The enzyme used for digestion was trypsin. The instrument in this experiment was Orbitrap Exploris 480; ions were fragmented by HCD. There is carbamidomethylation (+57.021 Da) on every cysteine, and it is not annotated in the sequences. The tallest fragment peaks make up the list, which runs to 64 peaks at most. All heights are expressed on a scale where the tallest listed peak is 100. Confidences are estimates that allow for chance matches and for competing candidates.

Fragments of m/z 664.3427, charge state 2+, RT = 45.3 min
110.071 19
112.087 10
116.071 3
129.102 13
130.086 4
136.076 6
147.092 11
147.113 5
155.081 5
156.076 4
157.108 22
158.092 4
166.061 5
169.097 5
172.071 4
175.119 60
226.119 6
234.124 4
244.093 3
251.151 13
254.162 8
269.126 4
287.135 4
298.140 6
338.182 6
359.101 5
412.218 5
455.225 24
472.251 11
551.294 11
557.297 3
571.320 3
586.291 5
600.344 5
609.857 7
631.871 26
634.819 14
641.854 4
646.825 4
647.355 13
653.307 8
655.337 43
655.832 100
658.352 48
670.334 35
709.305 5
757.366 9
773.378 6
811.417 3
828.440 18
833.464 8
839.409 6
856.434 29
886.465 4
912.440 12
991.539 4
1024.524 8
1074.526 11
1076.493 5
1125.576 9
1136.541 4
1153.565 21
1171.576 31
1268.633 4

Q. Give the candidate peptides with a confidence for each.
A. {"RPGMIN(deam)SVPAER": "99%"}

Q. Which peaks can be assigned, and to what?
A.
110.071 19 n/a
112.087 10 imm. R-NH3
116.071 3 n/a
129.102 13 n/a
130.086 4 n/a
136.076 6 n/a
147.092 11 n/a
147.113 5 n/a
155.081 5 PG internal
156.076 4 n/a
157.108 22 y1-H2O
158.092 4 y1-NH3
166.061 5 n/a
169.097 5 PA internal
172.071 4 n/a
175.119 60 y1
226.119 6 n/a
234.124 4 n/a
244.093 3 n/a
251.151 13 n/a
254.162 8 b2
269.126 4 n/a
287.135 4 y2-NH3
298.140 6 PAE internal
338.182 6 n/a
359.101 5 n/a
412.218 5 n/a
455.225 24 y4-NH3
472.251 11 y4
551.294 11 n/a
557.297 3 n/a
571.320 3 y5
586.291 5 y11²⁺
600.344 5 n/a
609.857 7 n/a
631.871 26 n/a
634.819 14 n/a
641.854 4 n/a
646.825 4 n/a
647.355 13 n/a
653.307 8 b6-NH3
655.337 43 p-H2O²⁺
655.832 100 p-NH3²⁺
658.352 48 y6
670.334 35 b6
709.305 5 n/a
757.366 9 b7
773.378 6 y7
811.417 3 n/a
828.440 18 a8
833.464 8 n/a
839.409 6 b8-NH3
856.434 29 b8
886.465 4 y8
912.440 12 n/a
991.539 4 n/a
1024.524 8 b10
1074.526 11 y10
1076.493 5 n/a
1125.576 9 a11
1136.541 4 b11-NH3
1153.565 21 b11
1171.576 31 y11
1268.633 4 n/a

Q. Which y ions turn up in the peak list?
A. y1, y4, y5, y6, y7, y8, y10 and y11.

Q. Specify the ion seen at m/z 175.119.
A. The identity of the m/z 175.119 peak is y1: the last residue (R), charge 1+.

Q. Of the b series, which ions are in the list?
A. b2, b6, b7, b8, b10 and b11.

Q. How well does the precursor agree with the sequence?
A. theoretical_mz=664.3430; error=-0.4 ppm.